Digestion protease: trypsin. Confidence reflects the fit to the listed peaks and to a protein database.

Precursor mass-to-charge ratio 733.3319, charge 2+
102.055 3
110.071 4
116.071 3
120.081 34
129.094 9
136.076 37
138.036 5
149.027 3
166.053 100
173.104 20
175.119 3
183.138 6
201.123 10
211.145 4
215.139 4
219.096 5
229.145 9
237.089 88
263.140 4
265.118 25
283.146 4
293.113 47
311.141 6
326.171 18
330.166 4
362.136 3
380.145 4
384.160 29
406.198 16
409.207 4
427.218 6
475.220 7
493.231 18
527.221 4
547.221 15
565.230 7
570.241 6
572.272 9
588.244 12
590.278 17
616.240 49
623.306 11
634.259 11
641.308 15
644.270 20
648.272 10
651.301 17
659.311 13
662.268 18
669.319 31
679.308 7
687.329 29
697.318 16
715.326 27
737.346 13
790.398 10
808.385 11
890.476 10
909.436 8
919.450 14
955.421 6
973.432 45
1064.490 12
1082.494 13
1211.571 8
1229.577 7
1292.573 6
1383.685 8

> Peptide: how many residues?
Number of residues: 12.

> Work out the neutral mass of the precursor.
It is 1464.649 Da, since (m/z − 1.00728) × 2 gives that value.

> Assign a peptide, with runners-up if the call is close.
YELSPLDTYFAM[Oxidation], probability 99%

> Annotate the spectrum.
immonium E = 102.055 | immonium F = 120.081 | immonium Y = 136.076 | y1 = 166.053 | internal LS = 201.123 | internal PL = 211.145 | y2 = 237.089 | a2 = 265.118 | internal YF-CO = 283.146 | b2 = 293.113 | internal YF = 311.141 | internal PLD = 326.171 | internal ELS = 330.166 | internal DTY-H2O = 362.136 | internal DTY = 380.145 | y3 = 384.160 | b3 = 406.198 | internal ELSP = 427.218 | b4-H2O = 475.220 | b4 = 493.231 | y4 = 547.221 | b5-H2O = 572.272 | b5 = 590.278 | y5 = 648.272 | internal PLDTYF = 737.346 | y8-CH4SO = 909.436 | b8 = 919.450 | y8-H2O = 955.421 | y8 = 973.432 | b9-H2O = 1064.490 | b9 = 1082.494 | b10-H2O = 1211.571 | b10 = 1229.577

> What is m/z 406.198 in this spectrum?
m/z 406.198 is identified as b3, representing the first 3 residues (YEL), charge 1+.

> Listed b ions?
b2, b3, b4, b5, b8, b9 and b10.

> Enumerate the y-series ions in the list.
y1, y2, y3, y4, y5 and y8.

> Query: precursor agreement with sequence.
From the calculated m/z, 733.3314, an error of +0.7 ppm follows.